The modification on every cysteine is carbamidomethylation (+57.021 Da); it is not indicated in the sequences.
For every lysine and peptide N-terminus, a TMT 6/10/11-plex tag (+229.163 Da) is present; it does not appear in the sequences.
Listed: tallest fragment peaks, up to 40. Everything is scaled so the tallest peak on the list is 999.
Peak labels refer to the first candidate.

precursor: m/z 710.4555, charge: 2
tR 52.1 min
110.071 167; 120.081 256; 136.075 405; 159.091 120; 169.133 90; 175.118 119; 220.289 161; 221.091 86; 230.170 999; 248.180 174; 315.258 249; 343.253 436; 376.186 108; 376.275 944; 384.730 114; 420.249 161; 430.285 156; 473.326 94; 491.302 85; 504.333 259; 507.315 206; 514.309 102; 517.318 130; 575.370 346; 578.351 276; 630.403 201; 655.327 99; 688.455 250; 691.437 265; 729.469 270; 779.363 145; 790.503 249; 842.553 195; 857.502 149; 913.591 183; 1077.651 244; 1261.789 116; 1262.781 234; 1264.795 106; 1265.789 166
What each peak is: 376.275 is y1; 507.315 is y2; 578.351 is y3; 691.437 is y4; 790.503 is y5; 1077.651 is y8; 343.253 is b1; 430.285 is b2; 517.318 is b3; 630.403 is b4; 729.469 is b5; 842.553 is b6; 913.591 is b7; 315.258 is a1; 230.170 is tag ion
Candidate: ISSIVLAMK
ID confidence: secure
Alternatives: nothing close
PTMs: only the fixed ones; Calculated monoisotopic mass: 1418.8937 Da; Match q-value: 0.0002; Stretches of unproven order: none

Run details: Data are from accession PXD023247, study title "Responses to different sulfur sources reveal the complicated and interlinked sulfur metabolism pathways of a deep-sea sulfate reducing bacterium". The biological source of the sample is Oceanidesulfovibrio marinus. Sample details: run type: fraction series; strain: CS1; material: cells. Protein digestion was performed with trypsin. Tandem mass spectra were obtained on Q Exactive Plus by means of HCD fragmentation.